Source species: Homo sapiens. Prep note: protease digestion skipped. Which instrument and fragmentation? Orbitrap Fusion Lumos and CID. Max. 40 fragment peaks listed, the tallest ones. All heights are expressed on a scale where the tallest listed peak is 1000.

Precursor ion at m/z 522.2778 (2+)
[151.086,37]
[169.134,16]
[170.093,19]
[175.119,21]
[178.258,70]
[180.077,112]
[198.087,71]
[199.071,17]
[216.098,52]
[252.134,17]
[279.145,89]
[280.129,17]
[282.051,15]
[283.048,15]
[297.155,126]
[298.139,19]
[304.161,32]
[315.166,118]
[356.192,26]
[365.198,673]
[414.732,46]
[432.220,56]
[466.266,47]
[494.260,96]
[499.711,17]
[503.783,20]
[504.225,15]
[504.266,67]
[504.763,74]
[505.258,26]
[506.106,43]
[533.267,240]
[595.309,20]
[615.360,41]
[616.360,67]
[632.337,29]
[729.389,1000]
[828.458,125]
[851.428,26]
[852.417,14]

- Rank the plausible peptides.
  QSVPVTQER (0.99)

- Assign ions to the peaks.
  729.389 [y_6] | 365.198 [y_6²⁺] | 533.267 [y_4] | 297.155 [b_3-H2O] | 828.458 [y_7] | 315.166 [b_3] | 494.260 [b_5-NH3] | 198.087 [b_2-H2O] | 432.220 [y_3] | 216.098 [b_2] | 414.732 [y_7²⁺] | 304.161 [y_2] | 632.337 [y_5] | 356.192 [y_6-H2O²⁺] | 851.428 [b_8-H2O] | 175.119 [y_1] | 595.309 [b_6-NH3] | 298.139 [b_3-NH3] | 199.071 [b_2-NH3] | 852.417 [b_8-NH3]

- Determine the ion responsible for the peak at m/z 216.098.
  The ion observed at m/z 216.098 is b_2. It represents the first 2 residues (QS), charge 1+.

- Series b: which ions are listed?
  b2 and b3.

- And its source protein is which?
  MHC class II regulatory factor RFX1 (RFX1, P22670), residues 239 to 247.

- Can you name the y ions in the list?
  y1, y2, y3, y4, y5, y6 and y7.